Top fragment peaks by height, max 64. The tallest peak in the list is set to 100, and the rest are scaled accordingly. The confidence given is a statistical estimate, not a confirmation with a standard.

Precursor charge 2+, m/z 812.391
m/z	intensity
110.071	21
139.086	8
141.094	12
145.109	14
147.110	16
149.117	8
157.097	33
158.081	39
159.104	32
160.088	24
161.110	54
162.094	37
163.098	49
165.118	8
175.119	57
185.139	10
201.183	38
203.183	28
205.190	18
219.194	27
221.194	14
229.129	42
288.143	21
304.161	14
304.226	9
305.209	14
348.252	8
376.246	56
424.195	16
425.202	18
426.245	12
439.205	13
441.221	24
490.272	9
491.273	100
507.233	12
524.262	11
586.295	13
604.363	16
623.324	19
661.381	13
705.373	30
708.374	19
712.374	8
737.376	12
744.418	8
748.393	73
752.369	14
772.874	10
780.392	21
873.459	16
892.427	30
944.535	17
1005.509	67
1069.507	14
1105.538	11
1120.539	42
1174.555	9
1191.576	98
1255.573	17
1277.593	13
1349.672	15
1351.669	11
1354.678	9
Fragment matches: 175.119 [y1], 304.161 [y2], 441.221 [y3], 376.246 [b1], 491.273 [b2], 604.363 [b3], 661.381 [b4], 424.195 [y3-NH3], 623.324 [y5-CH4SO], 752.369 [y6-CH4SO], 1069.507 [y9-CH4SO], 744.418 [b5-CH4SO], 873.459 [b6-CH4SO], 348.252 [a1], 780.392 [prec-CH4SO++], 110.071 [imm H]
Putative IDs:
1. (itraq8)-ADLGM(ox)EVM(ox)HER | 0.99
PTMs: an iTRAQ 8-plex tag on the N-terminus, oxidation on M5 and oxidation on M8
Molecular formula: C59[13C]7H110N19[15N]O23S2
Calculated monoisotopic mass: 1622.7699 Da
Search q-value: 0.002
Source protein: Photosystem II protein D1 (psbA, A0T0G9)
Organism: Phaeodactylum tricornutum

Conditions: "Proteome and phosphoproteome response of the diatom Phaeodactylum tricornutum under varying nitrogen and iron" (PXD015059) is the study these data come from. The sample was sourced from Phaeodactylum tricornutum. Experimental condition: material: cells. Proteolytic enzyme: trypsin. Instrument of acquisition: LTQ Orbitrap Velos.